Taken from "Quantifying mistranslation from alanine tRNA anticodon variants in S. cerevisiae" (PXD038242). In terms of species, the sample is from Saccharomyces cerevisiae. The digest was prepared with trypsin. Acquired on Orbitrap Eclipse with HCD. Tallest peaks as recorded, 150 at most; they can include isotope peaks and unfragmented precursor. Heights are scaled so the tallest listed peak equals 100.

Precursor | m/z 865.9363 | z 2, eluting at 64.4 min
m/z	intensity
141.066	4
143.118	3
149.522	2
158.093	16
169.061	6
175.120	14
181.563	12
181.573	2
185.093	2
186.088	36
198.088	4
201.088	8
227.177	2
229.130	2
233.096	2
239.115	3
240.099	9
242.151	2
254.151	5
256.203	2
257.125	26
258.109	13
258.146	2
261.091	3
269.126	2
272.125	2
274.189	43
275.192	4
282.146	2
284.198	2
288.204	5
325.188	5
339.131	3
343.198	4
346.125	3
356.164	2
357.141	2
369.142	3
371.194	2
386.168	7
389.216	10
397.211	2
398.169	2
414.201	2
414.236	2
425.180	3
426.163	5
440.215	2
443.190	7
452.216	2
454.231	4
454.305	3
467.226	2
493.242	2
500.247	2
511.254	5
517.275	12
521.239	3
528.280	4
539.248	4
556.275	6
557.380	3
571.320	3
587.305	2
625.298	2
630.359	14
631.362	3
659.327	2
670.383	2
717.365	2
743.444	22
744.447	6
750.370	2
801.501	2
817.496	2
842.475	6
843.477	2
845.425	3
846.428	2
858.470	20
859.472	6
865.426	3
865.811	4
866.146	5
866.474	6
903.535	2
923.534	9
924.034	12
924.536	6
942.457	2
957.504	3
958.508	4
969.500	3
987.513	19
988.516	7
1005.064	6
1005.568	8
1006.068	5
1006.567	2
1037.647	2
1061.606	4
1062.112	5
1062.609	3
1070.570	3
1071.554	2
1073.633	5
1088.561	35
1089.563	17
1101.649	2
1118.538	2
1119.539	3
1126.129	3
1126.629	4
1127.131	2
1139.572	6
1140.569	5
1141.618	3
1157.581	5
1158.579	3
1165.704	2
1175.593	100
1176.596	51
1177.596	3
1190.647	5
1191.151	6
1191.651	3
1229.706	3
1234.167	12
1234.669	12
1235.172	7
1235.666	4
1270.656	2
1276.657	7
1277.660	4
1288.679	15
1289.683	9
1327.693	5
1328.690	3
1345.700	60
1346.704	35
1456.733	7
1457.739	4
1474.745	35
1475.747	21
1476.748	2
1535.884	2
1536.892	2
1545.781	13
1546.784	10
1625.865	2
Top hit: NAAEGLSTEDLLQDVR, firm
Mods: none
Molecular formula: C71H119N21O29
Precursor mass error: +5.7 ppm
Share of listed intensity explained: 70%
Backbone bonds with an ion: 14 of 15
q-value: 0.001
Precursor neutral mass: 1729.858 Da
Termini: one end was not made by the enzyme
Stretches of unproven order: N1-A2
Assignments: y1 at 175.120 | y2 at 274.189 | y3 at 389.216 | y4 at 517.275 | y5 at 630.359 | y6 at 743.444 | y7 at 858.470 | y8 at 987.513 | y9 at 1088.561 | y10 at 1175.593 | y11 at 1288.679 | y12 at 1345.700 | y13 at 1474.745 | y14 at 1545.781 | b2 at 186.088 | b3 at 257.125 | b4 at 386.168 | b5 at 443.190 | b6 at 556.275 | y4-NH3 at 500.247 | y8-H2O at 969.500 | y10-H2O at 1157.581 | y12-H2O at 1327.693 | y13-H2O at 1456.733 | b2-NH3 at 169.061 | b3-H2O at 239.115 | b3-NH3 at 240.099 | b4-NH3 at 369.142 | b5-H2O at 425.180 | b5-NH3 at 426.163 | b6-NH3 at 539.248 | b7-H2O at 625.298 | a2 at 158.093 | a3 at 229.130 | a6 at 528.280 | internal AE at 201.088 | internal LL at 227.177 | internal LQ at 242.151 | internal AEG at 258.109 | internal GLS at 258.146 | internal AAE at 272.125 | internal TED at 346.125 | internal AEGL at 371.194 | y2 isotope at 275.192 | y5 isotope at 631.362 | y6 isotope at 744.447 | y7 isotope at 859.472 | y8 isotope at 988.516 | y9 isotope at 1089.563 | y10-H2O isotope at 1158.579 | y10 isotope at 1176.596 | y10 2nd isotope at 1177.596 | y11 isotope at 1289.683 | y12-H2O isotope at 1328.690 | y12 isotope at 1346.704 | y13-H2O isotope at 1457.739 | y13 isotope at 1475.747 | y13 2nd isotope at 1476.748 | y14 isotope at 1546.784